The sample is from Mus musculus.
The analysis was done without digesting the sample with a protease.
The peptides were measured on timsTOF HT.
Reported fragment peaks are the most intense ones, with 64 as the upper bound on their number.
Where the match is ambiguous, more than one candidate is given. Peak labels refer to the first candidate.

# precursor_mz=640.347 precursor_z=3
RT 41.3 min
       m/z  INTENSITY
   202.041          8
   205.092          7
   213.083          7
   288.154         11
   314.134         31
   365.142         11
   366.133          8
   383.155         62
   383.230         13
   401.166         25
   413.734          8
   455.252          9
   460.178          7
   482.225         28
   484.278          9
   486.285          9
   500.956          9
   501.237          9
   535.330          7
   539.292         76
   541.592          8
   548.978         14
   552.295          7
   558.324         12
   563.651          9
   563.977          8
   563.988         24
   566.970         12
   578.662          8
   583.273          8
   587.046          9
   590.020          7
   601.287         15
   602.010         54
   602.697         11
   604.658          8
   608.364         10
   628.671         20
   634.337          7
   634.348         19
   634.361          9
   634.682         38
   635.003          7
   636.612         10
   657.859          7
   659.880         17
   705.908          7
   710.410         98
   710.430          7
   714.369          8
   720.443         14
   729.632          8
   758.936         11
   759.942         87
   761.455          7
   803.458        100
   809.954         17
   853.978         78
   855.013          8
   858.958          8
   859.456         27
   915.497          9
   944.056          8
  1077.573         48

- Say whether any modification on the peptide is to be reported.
  The answer is no.

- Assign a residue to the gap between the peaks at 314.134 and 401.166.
  That is a gap of 87.032, so it matches serine (S) (residue mass 87.032).

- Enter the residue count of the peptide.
  17 amino acid residues.

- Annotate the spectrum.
  213.083 b2, 288.154 int(TSV), 314.134 b3, 383.155 b4-H2O, 401.166 b4, 482.225 b5-H2O, 539.292 y9(2+), 583.273 b6-H2O, 601.287 b6, 602.010 y16(3+), 634.348 prec-H2O(3+), 634.682 prec-NH3(3+), 659.880 y11(2+), 710.410 y12(2+), 714.369 b7, 720.443 y6, 759.942 y13(2+), 803.458 y14(2+), 853.978 y15(2+), 858.958 b15(2+), 915.497 b16(2+), 1077.573 y9

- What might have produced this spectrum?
  DPTSVTLKPMEIRTFLA
How sure: very high, 99%